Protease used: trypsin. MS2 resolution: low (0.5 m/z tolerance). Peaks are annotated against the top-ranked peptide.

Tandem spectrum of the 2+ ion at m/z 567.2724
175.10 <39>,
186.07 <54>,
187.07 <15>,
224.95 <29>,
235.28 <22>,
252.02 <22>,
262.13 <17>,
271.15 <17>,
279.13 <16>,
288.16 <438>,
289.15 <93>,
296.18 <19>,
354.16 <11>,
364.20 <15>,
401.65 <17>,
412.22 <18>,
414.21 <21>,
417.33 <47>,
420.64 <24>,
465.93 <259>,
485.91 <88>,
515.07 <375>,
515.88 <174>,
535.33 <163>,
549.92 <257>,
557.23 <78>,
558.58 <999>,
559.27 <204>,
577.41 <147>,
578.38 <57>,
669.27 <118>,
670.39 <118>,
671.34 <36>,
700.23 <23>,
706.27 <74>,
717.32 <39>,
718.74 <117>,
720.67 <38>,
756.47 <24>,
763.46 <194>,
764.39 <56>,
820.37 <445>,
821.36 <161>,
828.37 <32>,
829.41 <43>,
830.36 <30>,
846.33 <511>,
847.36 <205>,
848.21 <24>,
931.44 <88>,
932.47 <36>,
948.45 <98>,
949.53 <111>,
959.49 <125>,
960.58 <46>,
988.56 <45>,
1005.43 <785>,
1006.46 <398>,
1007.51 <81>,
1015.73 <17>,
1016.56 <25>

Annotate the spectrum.
175.10: y1 +R, 288.16: y2 +I, 417.33: y3 +E, 577.41: y4 +C[+57.0215], 706.27: y5 +E, 763.46: y6 +G, 820.37: y7 +G, 948.45: y8 +Q, 1005.43: y9 +G, 186.07: b2 +KG, 557.23: b6, 717.32: b7 +C[+57.0215], 846.33: b8 +E, 959.49: b9 +I, 271.15: y2-NH3, 465.93: y8-H2O²⁺, 296.18: b3-H2O, 354.16: b4-NH3, 700.23: b7-NH3, 828.37: b8-H2O, 829.41: b8-NH3, 931.44: y8-NH3 or a9, 558.58: prec-H2O²⁺, 578.38: y4 13C, 764.39: y6 13C, 821.36: y7 13C, 847.36: b8 13C, 960.58: b9 13C, 1006.46: y9 13C

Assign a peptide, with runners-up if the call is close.
- KGQGGEC[+57.0215]EIR (prob. 99%)